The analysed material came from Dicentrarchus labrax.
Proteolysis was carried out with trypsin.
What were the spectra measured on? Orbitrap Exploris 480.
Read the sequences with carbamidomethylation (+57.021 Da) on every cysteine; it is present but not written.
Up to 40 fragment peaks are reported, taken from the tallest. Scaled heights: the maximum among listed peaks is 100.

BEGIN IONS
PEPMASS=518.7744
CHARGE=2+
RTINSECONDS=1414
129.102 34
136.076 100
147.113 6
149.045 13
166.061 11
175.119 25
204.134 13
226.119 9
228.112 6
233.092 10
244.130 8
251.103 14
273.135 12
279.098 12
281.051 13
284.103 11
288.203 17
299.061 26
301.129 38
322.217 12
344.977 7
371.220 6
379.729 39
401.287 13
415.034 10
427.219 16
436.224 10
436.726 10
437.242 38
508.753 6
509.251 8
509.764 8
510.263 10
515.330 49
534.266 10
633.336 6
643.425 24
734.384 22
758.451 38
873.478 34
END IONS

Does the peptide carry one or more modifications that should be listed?
None.

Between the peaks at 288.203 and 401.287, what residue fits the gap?
It works out to 113.084, which fits leucine or isoleucine (L/I) (residue mass 113.084).

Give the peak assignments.
  175.119 y1 +R
  288.203 y2 +I
  401.287 y3 +I
  515.330 y4 +N
  643.425 y5 +K
  322.217 y5(2+)
  758.451 y6 +D
  379.729 y6(2+)
  873.478 y7 +D
  437.242 y7(2+)
  279.098 b2 +YD
  371.220 y6-NH3(2+)
  251.103 a2
  510.263 parent-NH3(2+)
  244.130 internal DK
  136.076 Y immonium

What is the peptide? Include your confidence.
YDDKNIIR
Reliability: secure

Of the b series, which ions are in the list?
b2.